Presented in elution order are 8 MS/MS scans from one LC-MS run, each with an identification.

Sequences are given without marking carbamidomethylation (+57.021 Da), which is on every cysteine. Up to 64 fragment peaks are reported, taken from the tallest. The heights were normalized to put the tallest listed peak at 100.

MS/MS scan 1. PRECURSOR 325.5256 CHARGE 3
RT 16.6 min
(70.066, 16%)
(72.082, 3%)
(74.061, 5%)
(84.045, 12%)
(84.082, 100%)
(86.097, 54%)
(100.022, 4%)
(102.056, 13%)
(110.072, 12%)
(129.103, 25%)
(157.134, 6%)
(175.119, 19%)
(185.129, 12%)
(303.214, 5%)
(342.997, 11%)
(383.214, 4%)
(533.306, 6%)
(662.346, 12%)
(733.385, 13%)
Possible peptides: {"KLAETEKR": 0.99}
Formula: C41H75N13O14 | Protein's organism: Mus musculus | Order not fixed by the main ion series: K1-L2, T5-E6
Labelled peaks: 74.061 = immonium T, 84.045 = immonium E-H2O, 84.082 = immonium K-NH3, 86.097 = immonium L/I, 102.056 = immonium E, 175.119 = y1, 303.214 = y2, 533.306 = y4, 662.346 = y5, 733.385 = y6

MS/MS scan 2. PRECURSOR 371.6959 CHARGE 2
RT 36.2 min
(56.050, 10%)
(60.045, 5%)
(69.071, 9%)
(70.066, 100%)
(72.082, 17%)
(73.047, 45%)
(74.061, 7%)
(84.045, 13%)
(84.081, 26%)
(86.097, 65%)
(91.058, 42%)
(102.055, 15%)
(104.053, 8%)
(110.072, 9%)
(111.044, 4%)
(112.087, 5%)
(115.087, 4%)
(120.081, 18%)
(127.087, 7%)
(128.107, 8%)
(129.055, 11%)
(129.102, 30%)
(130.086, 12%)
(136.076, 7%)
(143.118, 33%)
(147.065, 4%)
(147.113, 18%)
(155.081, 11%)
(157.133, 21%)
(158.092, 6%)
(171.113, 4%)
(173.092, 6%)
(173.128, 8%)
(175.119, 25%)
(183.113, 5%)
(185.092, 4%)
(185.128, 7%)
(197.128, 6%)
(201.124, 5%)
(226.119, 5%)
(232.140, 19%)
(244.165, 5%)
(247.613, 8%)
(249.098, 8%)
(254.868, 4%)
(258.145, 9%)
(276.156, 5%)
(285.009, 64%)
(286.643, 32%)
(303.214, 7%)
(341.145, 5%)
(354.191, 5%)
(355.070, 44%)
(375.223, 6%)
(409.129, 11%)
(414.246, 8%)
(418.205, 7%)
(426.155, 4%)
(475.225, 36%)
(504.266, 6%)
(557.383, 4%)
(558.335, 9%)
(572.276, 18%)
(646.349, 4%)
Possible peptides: {"GLPGADGR": 0.98}
Formula: C30H51N11O11 | Protein's organism: Mus musculus | Order not fixed by the main ion series: G1-L2, A5-D6
Labelled peaks: 70.066 = immonium P, 86.097 = immonium L/I, 112.087 = immonium R-NH3, 143.118 = a2, 158.092 = y1-NH3, 171.113 = b2, 175.119 = y1, 226.119 = int. PGA, 232.140 = y2, 286.643 = y6(2+), 341.145 = int. PGAD, 418.205 = y4, 475.225 = y5, 572.276 = y6

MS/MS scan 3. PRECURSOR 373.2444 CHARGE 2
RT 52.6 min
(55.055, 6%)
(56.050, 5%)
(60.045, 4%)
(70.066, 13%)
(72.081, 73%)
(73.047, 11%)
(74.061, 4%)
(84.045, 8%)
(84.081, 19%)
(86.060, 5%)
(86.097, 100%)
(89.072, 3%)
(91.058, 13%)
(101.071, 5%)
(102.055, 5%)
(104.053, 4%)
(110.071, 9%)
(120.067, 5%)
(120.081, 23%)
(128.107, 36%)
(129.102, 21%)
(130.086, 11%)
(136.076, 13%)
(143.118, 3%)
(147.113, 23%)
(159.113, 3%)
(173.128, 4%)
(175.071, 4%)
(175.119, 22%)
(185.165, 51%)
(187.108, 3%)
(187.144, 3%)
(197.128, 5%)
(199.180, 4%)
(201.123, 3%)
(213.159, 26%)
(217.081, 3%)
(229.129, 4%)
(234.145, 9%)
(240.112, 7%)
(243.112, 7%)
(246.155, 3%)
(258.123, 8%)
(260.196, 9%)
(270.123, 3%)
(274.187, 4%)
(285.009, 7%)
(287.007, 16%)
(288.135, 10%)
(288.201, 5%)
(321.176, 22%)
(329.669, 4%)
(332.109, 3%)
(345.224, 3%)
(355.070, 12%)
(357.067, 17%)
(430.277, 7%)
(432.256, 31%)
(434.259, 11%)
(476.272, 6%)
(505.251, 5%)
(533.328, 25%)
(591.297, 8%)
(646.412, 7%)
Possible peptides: {"VLVISSK": 0.99}
Formula: C34H64N8O10 | Protein's organism: Mus musculus | Order not fixed by the main ion series: none
Labelled peaks: 60.045 = immonium S, 72.081 = immonium V, 84.081 = immonium K-NH3, 86.097 = immonium L/I, 129.102 = y1-H2O, 130.086 = y1-NH3, 147.113 = y1, 173.128 = int. IS-CO, 175.071 = int. SS, 185.165 = a2, 201.123 = int. IS, 213.159 = b2, 234.145 = y2, 321.176 = y3, 434.259 = y4, 533.328 = y5, 646.412 = y6

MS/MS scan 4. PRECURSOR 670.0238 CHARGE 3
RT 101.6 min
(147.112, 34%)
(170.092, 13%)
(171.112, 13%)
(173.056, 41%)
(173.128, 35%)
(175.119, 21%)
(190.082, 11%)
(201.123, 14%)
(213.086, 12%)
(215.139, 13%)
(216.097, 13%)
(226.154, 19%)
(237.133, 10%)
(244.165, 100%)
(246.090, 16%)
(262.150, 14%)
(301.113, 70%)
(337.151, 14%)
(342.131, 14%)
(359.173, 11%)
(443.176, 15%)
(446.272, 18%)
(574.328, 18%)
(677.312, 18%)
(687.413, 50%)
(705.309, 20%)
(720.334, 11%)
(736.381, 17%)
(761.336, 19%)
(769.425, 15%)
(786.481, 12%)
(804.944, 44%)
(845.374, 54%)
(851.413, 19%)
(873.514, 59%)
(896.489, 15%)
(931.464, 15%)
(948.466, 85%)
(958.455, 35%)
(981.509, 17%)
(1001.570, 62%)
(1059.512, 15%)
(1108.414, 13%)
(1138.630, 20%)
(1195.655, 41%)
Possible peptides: {"GDQVATLQGHQSVIQALSR": 0.99}
Formula: C84H142N28O29 | Protein's organism: Mus musculus | Order not fixed by the main ion series: G1-D2, T6-Q8, A16-L17
Labelled peaks: 171.112 = int. VA, 173.056 = b2, 173.128 = int. LS-CO, 175.119 = y1, 201.123 = int. LS, 215.139 = int. TL, 216.097 = int. QS, 262.150 = y2, 301.113 = b3, 446.272 = y4, 574.328 = y5, 687.413 = y6, 769.425 = y14(2+), 786.481 = y7, 804.944 = y15(2+), 873.514 = y8, 1001.570 = y9, 1138.630 = y10, 1195.655 = y11

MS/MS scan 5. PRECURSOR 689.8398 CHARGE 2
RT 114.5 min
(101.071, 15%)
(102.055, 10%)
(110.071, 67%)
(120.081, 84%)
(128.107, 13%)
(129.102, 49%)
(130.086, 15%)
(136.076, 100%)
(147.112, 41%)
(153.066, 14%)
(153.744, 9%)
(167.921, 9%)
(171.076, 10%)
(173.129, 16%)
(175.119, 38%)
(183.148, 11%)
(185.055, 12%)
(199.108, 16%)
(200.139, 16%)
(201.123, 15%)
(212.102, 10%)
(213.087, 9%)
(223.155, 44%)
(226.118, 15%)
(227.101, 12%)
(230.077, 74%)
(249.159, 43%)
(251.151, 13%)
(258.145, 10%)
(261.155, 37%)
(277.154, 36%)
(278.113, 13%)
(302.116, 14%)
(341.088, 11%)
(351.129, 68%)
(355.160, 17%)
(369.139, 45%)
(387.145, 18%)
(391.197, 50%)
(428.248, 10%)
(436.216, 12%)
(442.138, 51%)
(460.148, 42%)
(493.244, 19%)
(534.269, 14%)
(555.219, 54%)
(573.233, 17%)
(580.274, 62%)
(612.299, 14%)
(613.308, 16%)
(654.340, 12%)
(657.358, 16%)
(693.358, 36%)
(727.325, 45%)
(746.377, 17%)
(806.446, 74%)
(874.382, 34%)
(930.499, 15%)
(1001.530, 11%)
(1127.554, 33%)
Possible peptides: {"(-17.03)-QSCTILISTMNK": 0.99}
Formula: C57H99N15O20S2 | Protein's organism: Mus musculus | Order not fixed by the main ion series: Q1-T4, T9-M10
Labelled peaks: 101.071 = immonium Q, 129.102 = y1-H2O, 130.086 = y1-NH3, 147.112 = y1, 171.076 = a2, 261.155 = y2, 341.088 = b3-H2O, 442.138 = b4-H2O, 460.148 = b4, 493.244 = y4, 555.219 = b5-H2O, 573.233 = b5, 580.274 = y5, 693.358 = y6, 806.446 = y7

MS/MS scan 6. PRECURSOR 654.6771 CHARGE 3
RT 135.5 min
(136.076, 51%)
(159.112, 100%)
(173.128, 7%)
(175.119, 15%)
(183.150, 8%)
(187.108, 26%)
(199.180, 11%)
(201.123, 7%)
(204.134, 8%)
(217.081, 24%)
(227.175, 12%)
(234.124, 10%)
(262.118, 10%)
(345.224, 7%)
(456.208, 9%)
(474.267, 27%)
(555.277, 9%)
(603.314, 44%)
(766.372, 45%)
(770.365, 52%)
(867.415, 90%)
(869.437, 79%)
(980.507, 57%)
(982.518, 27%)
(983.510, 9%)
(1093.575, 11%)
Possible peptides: {"VPTGAESQVLLTYEEVAR": 0.99}
Formula: C86H140N22O30 | Protein's organism: Mus musculus | Order not fixed by the main ion series: V1-E6, S7-Q8, V16-A17
Labelled peaks: 136.076 = immonium Y, 175.119 = y1, 199.180 = int. LL-CO, 217.081 = int. ES, 227.175 = int. LL, 345.224 = y3, 456.208 = int. PTGAE, 474.267 = y4, 555.277 = b6, 603.314 = y5, 766.372 = y6, 770.365 = b8, 867.415 = y7, 869.437 = b9, 980.507 = y8, 982.518 = b10

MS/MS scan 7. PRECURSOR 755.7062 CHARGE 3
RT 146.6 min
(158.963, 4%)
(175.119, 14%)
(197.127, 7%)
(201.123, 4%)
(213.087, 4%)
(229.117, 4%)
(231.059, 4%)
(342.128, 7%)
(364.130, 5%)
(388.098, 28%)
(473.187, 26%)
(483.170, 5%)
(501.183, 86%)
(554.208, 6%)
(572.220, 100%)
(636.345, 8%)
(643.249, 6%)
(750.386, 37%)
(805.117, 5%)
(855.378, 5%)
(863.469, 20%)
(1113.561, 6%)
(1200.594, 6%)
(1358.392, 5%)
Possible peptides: {"LTSPDPEDPLSSYINANYIR": 0.90}
Formula: C100H153N25O35 | Protein's organism: Mus musculus | Order not fixed by the main ion series: L1-D8, P9-L10, S12-Y13, A16-I19
Labelled peaks: 175.119 = y1, 197.127 = b2-H2O, 342.128 = int. DPE, 554.208 = int. PDPED, 636.345 = y5, 750.386 = y6, 855.378 = b8, 863.469 = y7, 1113.561 = y9, 1200.594 = y10

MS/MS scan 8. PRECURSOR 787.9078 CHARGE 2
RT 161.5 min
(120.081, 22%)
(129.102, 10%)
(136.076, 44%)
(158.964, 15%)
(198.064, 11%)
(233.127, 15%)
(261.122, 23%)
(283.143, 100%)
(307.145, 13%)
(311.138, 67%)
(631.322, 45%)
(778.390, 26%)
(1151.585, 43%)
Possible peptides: {"FYLPYIFPNICK": 0.90}
Formula: C79H111N15O17S | Protein's organism: Mus musculus | Order not fixed by the main ion series: F1-Y2, P4-I6, P8-I10, C11-K12
Labelled peaks: 120.081 = immonium F, 129.102 = y1-H2O, 136.076 = immonium Y, 233.127 = int. PY-CO, 261.122 = int. PY, 283.143 = a2, 307.145 = y2, 311.138 = b2, 631.322 = y5, 778.390 = y6, 1151.585 = y9

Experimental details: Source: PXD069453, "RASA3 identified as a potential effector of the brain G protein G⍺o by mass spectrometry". The biological material was derived from Mus musculus. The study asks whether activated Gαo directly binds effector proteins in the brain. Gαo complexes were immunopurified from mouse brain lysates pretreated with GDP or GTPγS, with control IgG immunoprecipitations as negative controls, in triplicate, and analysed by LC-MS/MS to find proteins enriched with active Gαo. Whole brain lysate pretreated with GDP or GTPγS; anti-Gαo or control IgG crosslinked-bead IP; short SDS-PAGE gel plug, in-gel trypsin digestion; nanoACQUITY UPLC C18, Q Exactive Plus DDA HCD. Conditions of this sample: material: whole brain lysate immunoprecipitate; treatment: anti-Gαo IP, GTPγS; dose: 100 µM nucleotide; extract: gel plug in-gel tryptic digest. The proteins were cleaved with trypsin. MS used: Q Exactive Plus.